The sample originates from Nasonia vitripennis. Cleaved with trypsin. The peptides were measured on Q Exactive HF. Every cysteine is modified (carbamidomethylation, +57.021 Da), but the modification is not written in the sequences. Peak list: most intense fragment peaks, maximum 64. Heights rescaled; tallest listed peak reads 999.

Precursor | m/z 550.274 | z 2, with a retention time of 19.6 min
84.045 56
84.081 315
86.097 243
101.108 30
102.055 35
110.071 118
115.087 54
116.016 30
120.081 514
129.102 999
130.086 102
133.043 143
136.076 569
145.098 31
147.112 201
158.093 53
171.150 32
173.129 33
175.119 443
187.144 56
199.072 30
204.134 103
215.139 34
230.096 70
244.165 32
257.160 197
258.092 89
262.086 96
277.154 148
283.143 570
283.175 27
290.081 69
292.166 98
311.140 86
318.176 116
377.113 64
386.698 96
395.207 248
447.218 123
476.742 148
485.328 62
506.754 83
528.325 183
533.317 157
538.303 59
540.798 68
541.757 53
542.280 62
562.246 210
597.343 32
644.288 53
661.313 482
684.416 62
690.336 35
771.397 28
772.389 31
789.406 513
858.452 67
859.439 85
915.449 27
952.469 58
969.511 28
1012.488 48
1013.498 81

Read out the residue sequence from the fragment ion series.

The precursor has m/z 550.274 and charge 2+, which gives a neutral mass of 1098.533 Da.

The y ladder begins at 19.018 (water plus a proton) and is read from the C-terminus:
y1 147.112: +128.094 = K
y2 204.134: +57.022 = G
y3 318.176: +114.042 = N
y4 447.218: +129.042 = E
y5 562.246: +115.028 = D
y6 661.313: +99.067 = V
y7 789.406: +128.093 = K
y8 952.469: +163.063 = Y
MH+ - last y ion: 147.07 = F

The b ions, taken from the N-terminus, build up from a proton (1.007):
b2 311.140: +310.133 = a mass that would fit F + Y
b4 538.303: +227.163 = a mass that would fit K + V

The matched peptide is FYKVDENGK, calculated mass 1098.535 Da.

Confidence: near certain
Peak labels: {"y1": 147.112, "y2": 204.134, "y3": 318.176, "y4": 447.218, "y5": 562.246, "y6": 661.313, "y7": 789.406, "y7^2": 395.207, "y8": 952.469, "y8^2": 476.742, "b2": 311.140, "b4": 538.303, "y1-18": 129.102, "y1-17": 130.086, "y6-17": 644.288, "y7-18": 771.397, "y7-17": 772.389, "y7-17^2": 386.698, "a2": 283.143, "p-17^2": 541.757, "int(YK)": 292.166, "Imm-E-18": 84.045, "Imm-K-17": 84.081, "Imm-K": 101.108, "Imm-E": 102.055, "Imm-F": 120.081, "Imm-Y": 136.076}